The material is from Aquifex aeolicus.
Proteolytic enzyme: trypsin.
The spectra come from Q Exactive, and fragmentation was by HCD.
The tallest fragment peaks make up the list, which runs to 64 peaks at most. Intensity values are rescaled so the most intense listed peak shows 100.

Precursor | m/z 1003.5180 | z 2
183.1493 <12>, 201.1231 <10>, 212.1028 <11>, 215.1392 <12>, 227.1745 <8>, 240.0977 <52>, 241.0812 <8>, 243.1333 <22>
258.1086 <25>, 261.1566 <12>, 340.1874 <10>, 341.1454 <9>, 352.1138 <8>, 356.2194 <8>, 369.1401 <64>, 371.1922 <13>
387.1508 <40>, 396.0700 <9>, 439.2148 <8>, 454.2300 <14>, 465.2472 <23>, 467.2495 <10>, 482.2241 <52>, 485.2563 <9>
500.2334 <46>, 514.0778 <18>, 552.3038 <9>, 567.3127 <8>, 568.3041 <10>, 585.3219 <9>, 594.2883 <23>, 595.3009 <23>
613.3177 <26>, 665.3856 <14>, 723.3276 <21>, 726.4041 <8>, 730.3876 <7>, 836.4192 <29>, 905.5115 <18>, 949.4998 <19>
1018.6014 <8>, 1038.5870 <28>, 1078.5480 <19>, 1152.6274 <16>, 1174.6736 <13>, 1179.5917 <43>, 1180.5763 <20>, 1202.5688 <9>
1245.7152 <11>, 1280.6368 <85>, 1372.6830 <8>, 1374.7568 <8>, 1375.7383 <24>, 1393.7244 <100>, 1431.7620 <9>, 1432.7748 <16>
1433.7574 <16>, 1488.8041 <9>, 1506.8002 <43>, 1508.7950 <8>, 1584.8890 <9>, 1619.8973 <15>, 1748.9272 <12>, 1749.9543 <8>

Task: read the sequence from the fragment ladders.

Charge 2+ and m/z 1003.5180 put the neutral mass of the precursor at 2005.021 Da.

y ions read from the C-terminal end; the starting point is water plus a proton (19.018):
y2 261.1566: +242.1388 = maybe E + L/I, or K + N; order not shown
y4 465.2472: +204.0906 = maybe F + G; order not shown
y5 594.2883: +129.0411 = E
y6 723.3276: +129.0393 = E
y7 836.4192: +113.0916 = L/I
y8 949.4998: +113.0806 = L/I
y9 1078.5480: +129.0482 = E
y10 1179.5917: +101.0437 = T
y11 1280.6368: +101.0451 = T
y12 1393.7244: +113.0876 = L/I
y13 1506.8002: +113.0758 = L/I
y14 1619.8973: +113.0971 = L/I
y15 1748.9272: +129.0299 = E
From the last y ion to the whole peptide (MH+): 257.10 = maybe A + W, or C(+57.02) + P, or E + Q; order not shown

Start at 1.007 (a proton) and follow the b series from the N-terminus:
b2 258.1086: +257.1013 = maybe A + W, or C(+57.02) + P, or E + Q; order not shown
b3 387.1508: +129.0422 = E
b4 500.2334: +113.0826 = L/I
b5 613.3177: +113.0843 = L/I
b6 726.4041: +113.0864 = L/I

Partial sequence: (257.1013 Da)ELLLTTELLEE(204.0906 Da)(242.1388 Da). I and L are not distinguished.

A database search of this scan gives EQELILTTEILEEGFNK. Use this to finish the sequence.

257.1013 Da is EQ, whose residues add up to 257.101.
204.0906 Da is GF, whose residues add up to 204.090.
242.1388 Da is NK, whose residues add up to 242.138.
Total: 2005.026 Da calculated, 2005.021 Da from the precursor.

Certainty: very high
Peak assignments:
261.1566	y2
465.2472	y4
594.2883	y5
723.3276	y6
836.4192	y7
949.4998	y8
1078.5480	y9
1179.5917	y10
1280.6368	y11
1393.7244	y12
1506.8002	y13
1619.8973	y14
1748.9272	y15
258.1086	b2
387.1508	b3
500.2334	b4
613.3177	b5
726.4041	b6
1488.8041	y13-H2O
240.0977	b2-H2O
241.0812	b2-NH3
369.1401	b3-H2O
482.2241	b4-H2O
595.3009	b5-H2O
1152.6274	b10-H2O
585.3219	a5
215.1392	internal-LT
227.1745	internal-LI
243.1333	internal-EL
356.2194	internal-ELI
371.1922	internal-QEL